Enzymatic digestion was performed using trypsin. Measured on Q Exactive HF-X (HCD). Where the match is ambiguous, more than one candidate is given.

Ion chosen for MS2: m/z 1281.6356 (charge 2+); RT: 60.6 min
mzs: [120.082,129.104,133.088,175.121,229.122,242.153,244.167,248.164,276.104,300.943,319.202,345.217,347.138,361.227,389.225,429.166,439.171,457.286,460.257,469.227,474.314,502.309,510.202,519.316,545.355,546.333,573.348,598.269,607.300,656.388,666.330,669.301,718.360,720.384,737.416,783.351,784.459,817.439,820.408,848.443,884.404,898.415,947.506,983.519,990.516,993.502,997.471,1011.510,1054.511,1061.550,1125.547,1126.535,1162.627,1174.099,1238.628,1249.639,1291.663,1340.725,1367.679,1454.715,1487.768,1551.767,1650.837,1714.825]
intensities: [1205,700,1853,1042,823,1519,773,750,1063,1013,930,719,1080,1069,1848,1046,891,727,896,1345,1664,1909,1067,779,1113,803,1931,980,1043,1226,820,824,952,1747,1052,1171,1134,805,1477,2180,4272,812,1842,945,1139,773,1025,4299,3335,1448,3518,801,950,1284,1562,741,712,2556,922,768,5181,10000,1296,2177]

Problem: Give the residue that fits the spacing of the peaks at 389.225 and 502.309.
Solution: Gap 113.084: leucine or isoleucine (L/I), residue mass 113.084.

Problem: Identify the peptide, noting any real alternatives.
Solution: AGLFLAM(ox)QYPSEIAGITNAEFM(ox)R (0.99)

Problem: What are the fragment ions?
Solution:
1551.77: y14
1487.77: y14-CH4SO
1011.51: b9
884.40: y7
1125.55: y10
1054.51: y9
848.44: b8
1714.83: y15
573.35: b6
502.31: b5
389.23: b4
947.51: b9-CH4SO
720.38: b7
474.31: a5
1238.63: y11
242.15: b3
820.41: y7-CH4SO
1061.55: y10-CH4SO
469.23: y3
1650.84: y15-CH4SO
656.39: b7-CH4SO
120.08: immonium F
783.35: y6
990.52: y9-CH4SO
545.36: a6
361.23: a4
276.10: internal M(ox)Q
175.12: y1
598.27: y4
983.52: a9
1367.68: y12
439.17: internal M(ox)QY
993.50: b9-H2O
1454.72: y13
1249.64: parent-CH4SO 2+

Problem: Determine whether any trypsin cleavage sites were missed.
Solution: No.